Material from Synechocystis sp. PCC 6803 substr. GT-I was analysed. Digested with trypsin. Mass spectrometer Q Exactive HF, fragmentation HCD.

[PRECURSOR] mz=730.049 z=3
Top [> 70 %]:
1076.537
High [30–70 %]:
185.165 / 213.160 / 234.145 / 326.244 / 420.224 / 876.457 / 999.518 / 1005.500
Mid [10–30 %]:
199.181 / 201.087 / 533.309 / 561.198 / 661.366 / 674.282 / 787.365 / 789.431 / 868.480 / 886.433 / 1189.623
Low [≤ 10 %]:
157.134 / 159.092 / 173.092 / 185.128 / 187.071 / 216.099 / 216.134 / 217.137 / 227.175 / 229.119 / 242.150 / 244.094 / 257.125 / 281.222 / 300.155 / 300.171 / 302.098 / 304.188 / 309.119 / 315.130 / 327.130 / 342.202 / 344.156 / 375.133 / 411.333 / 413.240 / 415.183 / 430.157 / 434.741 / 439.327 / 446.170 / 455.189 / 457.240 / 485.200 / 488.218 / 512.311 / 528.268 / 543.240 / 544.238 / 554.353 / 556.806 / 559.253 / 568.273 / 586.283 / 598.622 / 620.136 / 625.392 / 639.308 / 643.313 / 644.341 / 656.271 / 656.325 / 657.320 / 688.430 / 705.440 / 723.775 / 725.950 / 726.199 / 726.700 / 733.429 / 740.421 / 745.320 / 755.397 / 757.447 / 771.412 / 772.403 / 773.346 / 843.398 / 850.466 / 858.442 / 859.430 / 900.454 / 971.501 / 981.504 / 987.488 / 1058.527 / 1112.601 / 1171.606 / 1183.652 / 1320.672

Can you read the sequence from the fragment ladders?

Precursor neutral mass is 2187.125 Da (m/z 730.049, charge state 3+).

y ions, from the C-terminus, starting at water plus a proton (19.018):
y2 234.145: +215.127 = tentatively K + S, order unknown
y3 420.224: +186.079 = W
y4 533.309: +113.085 = L/I
y5 661.366: +128.057 = Q
y6 789.431: +128.065 = Q
y7 876.457: +87.026 = S
y8 1005.500: +129.043 = E
y9 1076.537: +71.037 = A
y10 1189.623: +113.086 = L/I
y11 1320.672: +131.049 = M
Last y ion to MH+: 867.46 = residues left unassigned

b series from the N-terminal end, starting value H+ (1.007):
b2 213.160: +212.153 = tentatively L/I + V, order unknown
b3 326.244: +113.084 = L/I
b4 439.327: +113.083 = L/I
b5 554.353: +115.026 = D
b6 625.392: +71.039 = A
b7 740.421: +115.029 = D
b8 868.480: +128.059 = Q
b9 999.518: +131.038 = M
b10 1112.601: +113.083 = L/I

These steps get as far as [gap 212.153]LLDADQMLAESQQLW[gap 215.127], leaving the gaps open. Read L as L or I.

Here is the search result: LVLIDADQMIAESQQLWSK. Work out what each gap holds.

212.153: LV, 212.152 by calculation
215.127: SK, 215.127 by calculation
Peptide mass: 2187.125 Da (calculated).

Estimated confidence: confident, 99%
Peak labels: 1076.537 is y(9) | 213.160 is b(2) | 185.165 is a(2) | 420.224 is y(3) | 876.457 is y(7) | 234.145 is y(2) | 1005.500 is y(8) | 999.518 is b(9) | 326.244 is b(3) | 868.480 is b(8) | 1189.623 is y(10) | 533.309 is y(4) | 661.366 is y(5) | 199.181 is internal LI-CO | 789.431 is y(6) | 201.087 is internal AE | 1320.672 is y(11) | 430.157 is internal DADQ | 1058.527 is y(9)-H2O | 342.202 is internal LID | 344.156 is internal SQQ | 740.421 is b(7) | 772.403 is y(6)-NH3 | 439.327 is b(4) | 159.092 is imm. W | 216.099 is internal SQ | 987.488 is y(8)-H2O | 244.094 is internal DQ | 457.240 is internal SQQL | 554.353 is b(5) | 227.175 is internal LI | 625.392 is b(6) | 302.098 is internal DAD | 315.130 is internal ADQ | 185.128 is internal IA | 411.333 is a(4) | 216.134 is y(2)-H2O | 859.430 is y(7)-NH3 | 257.125 is internal QQ | 415.183 is internal IDAD | 771.412 is y(6)-H2O | 1112.601 is b(10) | 644.341 is y(5)-NH3 | 173.092 is internal AE-CO | 157.134 is internal IA-CO | 413.240 is internal LIDA | 981.504 is b(9)-H2O | 242.150 is internal QL | 229.119 is internal ID | 375.133 is internal DQM | 446.170 is internal ADQM | 858.442 is y(7)-H2O | 187.071 is internal DA | 1171.606 is y(10)-H2O | 488.218 is internal DQMI | 300.155 is internal IDA | 850.466 is b(8)-H2O | 300.171 is internal LW